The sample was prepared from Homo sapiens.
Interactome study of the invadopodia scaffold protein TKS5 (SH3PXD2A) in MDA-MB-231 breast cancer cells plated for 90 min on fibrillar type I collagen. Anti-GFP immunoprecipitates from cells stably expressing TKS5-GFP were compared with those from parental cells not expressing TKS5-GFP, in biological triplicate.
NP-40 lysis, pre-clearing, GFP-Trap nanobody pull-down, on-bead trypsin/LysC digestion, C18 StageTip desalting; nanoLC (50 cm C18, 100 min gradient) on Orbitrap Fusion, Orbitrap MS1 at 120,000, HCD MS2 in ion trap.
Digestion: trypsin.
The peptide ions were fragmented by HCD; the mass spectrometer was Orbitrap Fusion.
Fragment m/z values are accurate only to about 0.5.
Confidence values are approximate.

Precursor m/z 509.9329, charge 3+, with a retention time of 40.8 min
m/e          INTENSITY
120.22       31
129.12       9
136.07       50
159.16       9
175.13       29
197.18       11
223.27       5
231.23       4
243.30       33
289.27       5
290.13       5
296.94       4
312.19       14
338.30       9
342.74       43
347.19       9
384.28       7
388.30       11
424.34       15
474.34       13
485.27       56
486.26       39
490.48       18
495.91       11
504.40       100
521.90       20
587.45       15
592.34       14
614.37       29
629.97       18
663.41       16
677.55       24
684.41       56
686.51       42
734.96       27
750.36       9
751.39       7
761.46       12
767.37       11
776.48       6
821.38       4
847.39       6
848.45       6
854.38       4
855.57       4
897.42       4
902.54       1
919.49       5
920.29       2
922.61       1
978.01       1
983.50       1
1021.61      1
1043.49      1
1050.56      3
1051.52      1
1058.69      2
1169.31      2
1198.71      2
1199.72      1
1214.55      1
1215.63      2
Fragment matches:
- y1, 175.13
- y6, 767.37
- y6++, 384.28
- y8++, 521.90
- y10++, 629.97
- y11++, 686.51
- b2++, 136.07
- b5, 614.37
- b6, 761.46
- b7, 848.45
- b8, 919.49
- b9, 1050.56
- y4-NH3, 592.34
- y5-NH3, 663.41
- y6-NH3, 750.36
- y7-NH3, 897.42
- a1, 129.12
- b11++ or y11-H2O++, 677.55
- imm. F, 120.22
- b8 isotope, 920.29
- b9 isotope, 1051.52
Peptide call: RISEQFSAMFRR
Estimated confidence: confident, 99%
Elemental formula: C66H106N22O18S
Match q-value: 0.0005
Protein match: Tubulin beta-6 chain (TUBB6, Q9BUF5)
Position in protein: 380-391
Taxon: Homo sapiens
Precursor neutral mass: 1526.777 Da
Order not shown by the fragments: S3-E4, F10-R11